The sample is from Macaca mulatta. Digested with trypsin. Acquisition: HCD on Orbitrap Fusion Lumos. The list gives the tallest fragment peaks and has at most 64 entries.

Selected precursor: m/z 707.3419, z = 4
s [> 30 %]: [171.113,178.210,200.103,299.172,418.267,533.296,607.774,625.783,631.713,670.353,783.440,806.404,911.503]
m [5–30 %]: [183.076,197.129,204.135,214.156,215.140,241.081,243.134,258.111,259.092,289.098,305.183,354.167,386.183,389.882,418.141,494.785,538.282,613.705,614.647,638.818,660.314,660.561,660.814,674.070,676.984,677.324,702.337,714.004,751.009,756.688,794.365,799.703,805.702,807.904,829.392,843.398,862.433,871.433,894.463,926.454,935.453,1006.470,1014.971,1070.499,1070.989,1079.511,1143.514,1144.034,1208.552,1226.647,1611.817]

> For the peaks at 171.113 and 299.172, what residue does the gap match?
The interval measures 128.059 and matches glutamine (Q), residue mass 128.059.

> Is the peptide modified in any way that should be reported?
Yes, the following: carbamidomethylation on C8 and carbamidomethylation on C12.

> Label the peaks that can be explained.
204.135 = y2 +GK; 305.183 = y3 +T; 418.267 = y4 +I; 533.296 = y5 +D; 783.440 = y7 +IH; 911.503 = y8 +Q; 1226.647 = y11 +DTV; 1611.817 = y14 +PC[Carbamidomethyl]K; 806.404 = y14^2; 1014.971 = y17^2 +C[Carbamidomethyl]QE; 676.984 = y17^3; 805.702 = y20^3 +EEQ; 843.398 = y21^3 +L; 171.113 = b2 +VA; 299.172 = b3 +Q; 894.463 = y8-NH3; 862.433 = y15-NH3^2; 926.454 = y16-NH3^2; 1006.470 = y17-NH3^2; 1070.499 = b18-NH3^2; 197.129 = int(IT-H2O); 200.103 = int(AQ); 215.140 = int(IT); 241.081 = int(EE-H2O); 243.134 = int(LE); 258.111 = int(EQ); 259.092 = int(EE); 289.098 = int(QC[Carbamidomethyl]); 386.183 = int(PC[Carbamidomethyl]K); 418.141 = int(EQC[Carbamidomethyl]); 677.324 = y17^3 iso1

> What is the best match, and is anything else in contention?
VAQLEEQC[Carbamidomethyl]QEPC[Carbamidomethyl]KDTVQIHDITGK, 99%